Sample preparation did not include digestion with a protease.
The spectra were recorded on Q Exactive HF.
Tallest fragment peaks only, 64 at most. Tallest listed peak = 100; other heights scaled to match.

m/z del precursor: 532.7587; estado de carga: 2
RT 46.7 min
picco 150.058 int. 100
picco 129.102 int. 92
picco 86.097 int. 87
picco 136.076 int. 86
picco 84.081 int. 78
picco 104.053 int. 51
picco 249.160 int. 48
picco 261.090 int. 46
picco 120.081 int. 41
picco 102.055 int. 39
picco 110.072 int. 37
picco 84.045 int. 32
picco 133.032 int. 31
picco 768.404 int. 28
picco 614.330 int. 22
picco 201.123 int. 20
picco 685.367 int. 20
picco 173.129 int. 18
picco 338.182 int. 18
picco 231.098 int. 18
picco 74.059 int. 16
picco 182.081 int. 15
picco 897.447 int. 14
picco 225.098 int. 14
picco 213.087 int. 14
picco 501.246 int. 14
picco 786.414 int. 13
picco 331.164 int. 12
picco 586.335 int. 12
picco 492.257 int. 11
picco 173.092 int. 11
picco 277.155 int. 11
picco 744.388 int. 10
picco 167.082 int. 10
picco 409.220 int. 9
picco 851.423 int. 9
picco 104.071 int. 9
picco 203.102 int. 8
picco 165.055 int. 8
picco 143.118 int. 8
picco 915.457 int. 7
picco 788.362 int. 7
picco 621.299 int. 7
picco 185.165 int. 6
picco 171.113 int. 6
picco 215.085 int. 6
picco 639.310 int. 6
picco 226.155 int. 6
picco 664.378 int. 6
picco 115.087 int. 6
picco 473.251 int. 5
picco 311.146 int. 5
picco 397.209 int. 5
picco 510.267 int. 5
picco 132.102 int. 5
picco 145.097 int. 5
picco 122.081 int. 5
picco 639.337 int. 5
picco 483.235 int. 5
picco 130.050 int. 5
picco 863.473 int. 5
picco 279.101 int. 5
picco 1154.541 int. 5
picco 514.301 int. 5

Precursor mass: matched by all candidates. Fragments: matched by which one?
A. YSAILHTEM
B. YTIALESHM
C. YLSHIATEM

The answer is C. b and y ions matched: 5 for A, 2 for B and 9 for C.

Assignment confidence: very strong
Identified fragments: 150.058 y1, 86.097 Imm-L/I, 136.076 Imm-Y, 104.053 Imm-M, 249.160 a2, 261.090 y2-H2O, 102.055 Imm-E, 110.072 Imm-H, 84.045 Imm-E-H2O, 768.404 b7-H2O, 614.330 b5, 201.123 LS internal, 685.367 b6, 173.129 LS-CO internal, 338.182 LSH internal, 231.098 TE internal, 74.059 Imm-T, 897.447 b8-H2O, 225.098 SH internal, 213.087 TE-H2O internal, 501.246 b4, 786.414 b7, 586.335 a5, 173.092 AT internal, 277.155 b2, 409.220 SHIA internal, 203.102 TE-CO internal, 915.457 b8, 788.362 y7, 473.251 a4, 145.097 AT-CO internal, 483.235 b4-H2O, 279.101 y2